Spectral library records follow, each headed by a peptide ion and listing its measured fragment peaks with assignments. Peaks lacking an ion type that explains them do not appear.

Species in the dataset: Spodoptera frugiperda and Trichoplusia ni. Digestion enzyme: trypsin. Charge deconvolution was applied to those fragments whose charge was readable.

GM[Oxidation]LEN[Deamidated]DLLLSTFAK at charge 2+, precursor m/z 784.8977
120.081 4 immonium F
129.103 3 y1-H2O
141.067 3 b2-CH4SO
147.114 3 y1
205.065 100 b2
215.140 7 internal LE-CO
218.150 5 y2
233.131 6 internal M[Oxidation]L-CO
243.136 7 internal LE
261.126 5 internal M[Oxidation]L
318.146 25 b3
365.222 15 y3
383.195 6 b4-CH4SO
447.199 14 b4
457.232 17 internal N[Deamidated]DLL
466.268 21 y4
473.191 4 internal LEN[Deamidated]D
553.300 49 y5
666.383 29 y6
752.905 7 precursor-CH4SO++
779.470 28 y7
892.555 21 y8
1007.581 8 y9
1104.596 6 y10-H2O
1122.595 78 y10
1233.631 15 y11-H2O
1251.649 68 y11
1364.719 53 y12
Assignment confidence: 0.99